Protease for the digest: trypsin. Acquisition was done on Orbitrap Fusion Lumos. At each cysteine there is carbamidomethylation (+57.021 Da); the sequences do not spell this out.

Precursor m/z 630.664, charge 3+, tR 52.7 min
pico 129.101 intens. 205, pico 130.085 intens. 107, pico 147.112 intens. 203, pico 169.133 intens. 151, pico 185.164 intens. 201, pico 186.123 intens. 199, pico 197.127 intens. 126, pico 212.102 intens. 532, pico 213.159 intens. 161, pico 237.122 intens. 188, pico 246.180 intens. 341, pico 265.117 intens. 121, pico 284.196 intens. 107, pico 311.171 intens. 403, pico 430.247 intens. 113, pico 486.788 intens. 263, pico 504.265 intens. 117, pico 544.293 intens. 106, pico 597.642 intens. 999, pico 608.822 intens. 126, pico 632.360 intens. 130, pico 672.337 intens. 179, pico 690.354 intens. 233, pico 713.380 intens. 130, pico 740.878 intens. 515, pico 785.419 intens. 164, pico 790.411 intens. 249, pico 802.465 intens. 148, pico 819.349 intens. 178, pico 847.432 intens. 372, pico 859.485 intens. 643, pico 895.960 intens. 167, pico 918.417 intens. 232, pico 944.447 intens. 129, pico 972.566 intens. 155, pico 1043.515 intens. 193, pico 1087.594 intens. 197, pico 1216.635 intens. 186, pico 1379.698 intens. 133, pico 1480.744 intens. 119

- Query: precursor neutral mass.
  1888.970 Da = 3 × (m/z − 1.00728).

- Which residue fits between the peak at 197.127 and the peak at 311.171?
  Between the peaks lies a gap of 114.044, matching asparagine (N), for which the residue mass is 114.043.

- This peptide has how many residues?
  Its length is 17 residues.

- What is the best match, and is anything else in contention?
  VPNVTYEDIGGLKEEVK
Certainty: 99%

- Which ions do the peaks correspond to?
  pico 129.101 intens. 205 y1-H2O, pico 130.085 intens. 107 y1-NH3, pico 147.112 intens. 203 y1, pico 169.133 intens. 151 a2, pico 185.164 intens. 201 none, pico 186.123 intens. 199 none, pico 197.127 intens. 126 b2, pico 212.102 intens. 532 internal PN, pico 213.159 intens. 161 none, pico 237.122 intens. 188 internal TY-CO, pico 246.180 intens. 341 y2, pico 265.117 intens. 121 internal TY, pico 284.196 intens. 107 none, pico 311.171 intens. 403 b3, pico 430.247 intens. 113 y8++, pico 486.788 intens. 263 y9++, pico 504.265 intens. 117 y4, pico 544.293 intens. 106 none, pico 597.642 intens. 999 y16+++, pico 608.822 intens. 126 y11++, pico 632.360 intens. 130 y5, pico 672.337 intens. 179 none, pico 690.354 intens. 233 y12++, pico 713.380 intens. 130 none, pico 740.878 intens. 515 y13++, pico 785.419 intens. 164 none, pico 790.411 intens. 249 y14++, pico 802.465 intens. 148 y7, pico 819.349 intens. 178 none, pico 847.432 intens. 372 y15++, pico 859.485 intens. 643 y8, pico 895.960 intens. 167 y16++, pico 918.417 intens. 232 b8, pico 944.447 intens. 129 none, pico 972.566 intens. 155 y9, pico 1043.515 intens. 193 none, pico 1087.594 intens. 197 y10, pico 1216.635 intens. 186 y11, pico 1379.698 intens. 133 y12, pico 1480.744 intens. 119 y13
Likely interfering peptide: IVAMEQISGNLS, charge 2, m/z 631.32; its peaks: b2 213.159, b3 284.196, b6 672.337, b7 785.419, b10 1043.515